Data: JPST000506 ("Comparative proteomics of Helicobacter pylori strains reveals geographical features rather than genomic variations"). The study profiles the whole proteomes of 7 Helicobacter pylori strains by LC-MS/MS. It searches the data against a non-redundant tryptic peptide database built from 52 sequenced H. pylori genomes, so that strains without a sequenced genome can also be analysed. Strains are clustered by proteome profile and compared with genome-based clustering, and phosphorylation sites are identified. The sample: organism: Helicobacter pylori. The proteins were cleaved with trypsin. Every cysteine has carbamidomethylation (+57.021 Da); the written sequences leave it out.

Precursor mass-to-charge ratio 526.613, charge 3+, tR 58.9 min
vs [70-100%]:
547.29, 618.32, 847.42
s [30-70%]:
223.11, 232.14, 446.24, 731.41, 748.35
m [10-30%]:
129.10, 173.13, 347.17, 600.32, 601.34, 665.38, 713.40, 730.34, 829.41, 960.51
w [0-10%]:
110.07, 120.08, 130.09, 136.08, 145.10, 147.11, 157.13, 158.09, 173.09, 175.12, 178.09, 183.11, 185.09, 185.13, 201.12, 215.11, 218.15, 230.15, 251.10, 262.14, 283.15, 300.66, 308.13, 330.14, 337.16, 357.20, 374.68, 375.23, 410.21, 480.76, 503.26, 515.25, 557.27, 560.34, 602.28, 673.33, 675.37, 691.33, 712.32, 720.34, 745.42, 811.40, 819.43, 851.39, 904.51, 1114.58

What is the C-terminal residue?
Arginine [R].

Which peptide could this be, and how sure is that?
KTTDSSAGVLATVDGR
Confidence: probable
Lower-ranked matches: none

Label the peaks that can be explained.
int AT-CO at 145.10, int LA-CO at 157.13, y1-NH3 at 158.09, int AT at 173.09, int TV-CO at 173.13, y1 at 175.12, int TV-H2O at 183.11, int LA at 185.13, int TV at 201.12, y2-NH3 at 215.11, b2 at 230.15, y2 at 232.14, y6-H2O^2 at 300.66, y3-NH3 at 330.14, b7-H2O^2 at 337.16, y3 at 347.17, y7-H2O^2 at 357.20, b8^2 at 374.68, y4 at 446.24, b10^2 at 480.76, b5-H2O at 515.25, y5 at 547.29, y6-H2O at 600.32, b6-H2O at 602.28, y6 at 618.32, b7 at 691.33, y7-H2O at 713.40, b8-H2O at 730.34, y7 at 731.41, b8 at 748.35, a9 at 819.43, b9-H2O at 829.41, b9 at 847.42, b10 at 960.51, b12-H2O at 1114.58